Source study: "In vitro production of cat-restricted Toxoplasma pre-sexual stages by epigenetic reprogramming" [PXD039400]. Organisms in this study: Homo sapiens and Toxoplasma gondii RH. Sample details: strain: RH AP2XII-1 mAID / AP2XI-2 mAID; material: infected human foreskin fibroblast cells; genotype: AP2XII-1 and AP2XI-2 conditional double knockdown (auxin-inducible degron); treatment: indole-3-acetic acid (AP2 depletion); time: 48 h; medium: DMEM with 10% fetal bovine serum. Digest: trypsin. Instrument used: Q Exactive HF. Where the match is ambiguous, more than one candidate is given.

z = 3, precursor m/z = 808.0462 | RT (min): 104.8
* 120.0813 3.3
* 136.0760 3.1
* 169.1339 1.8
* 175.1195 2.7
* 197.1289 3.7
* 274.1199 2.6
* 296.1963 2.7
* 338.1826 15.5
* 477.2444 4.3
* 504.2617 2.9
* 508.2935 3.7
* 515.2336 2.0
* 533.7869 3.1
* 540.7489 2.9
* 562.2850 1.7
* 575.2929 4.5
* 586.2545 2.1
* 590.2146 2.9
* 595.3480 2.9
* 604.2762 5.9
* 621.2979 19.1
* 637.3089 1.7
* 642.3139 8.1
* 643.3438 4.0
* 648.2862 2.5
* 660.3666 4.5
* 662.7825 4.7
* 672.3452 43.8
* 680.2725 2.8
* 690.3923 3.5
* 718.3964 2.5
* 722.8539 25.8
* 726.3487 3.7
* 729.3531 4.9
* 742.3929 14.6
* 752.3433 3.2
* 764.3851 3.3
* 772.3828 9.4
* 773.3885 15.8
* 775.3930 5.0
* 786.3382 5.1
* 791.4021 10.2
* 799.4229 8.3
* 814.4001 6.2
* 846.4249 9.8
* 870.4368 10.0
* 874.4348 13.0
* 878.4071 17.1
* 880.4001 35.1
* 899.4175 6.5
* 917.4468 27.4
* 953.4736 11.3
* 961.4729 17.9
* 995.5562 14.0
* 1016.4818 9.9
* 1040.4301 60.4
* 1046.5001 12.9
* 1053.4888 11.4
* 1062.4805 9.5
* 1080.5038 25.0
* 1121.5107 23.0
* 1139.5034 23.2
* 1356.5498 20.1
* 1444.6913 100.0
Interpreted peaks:
imm(F)	120.0813
imm(Y)	136.0760
y1	175.1195
y2	338.1826
b8^2	477.2444
b9^2	533.7869
y5-NH3	604.2762
y5	621.2979
b11^2	642.3139
b6	742.3929
y6	752.3433
y8	880.4001
b8	953.4736
y9	1040.4301
y10	1139.5034
y12	1356.5498
First choice: KVEHFTPNIGC(+57.02)VC(+57.02)AGMPADYR
Reliability: 99%
Theoretical neutral mass: 2421.1028 Da; Precursor error: +5.8 ppm; Cleavages seen: 10 of 20; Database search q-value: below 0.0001; Species: Toxoplasma gondii; Neutral mass: 2421.117 Da; Residues the ladder does not order: K1-T6, P7-N8, G10-C11, A14-G15, P17-D19
Likely interfering peptide: FSGQEMPVVPTAEEAADQAGKEK, charge 3, m/z 807.05; its peaks: y6 660.3666, b6 680.2725, y7 775.3930, y14 1444.6913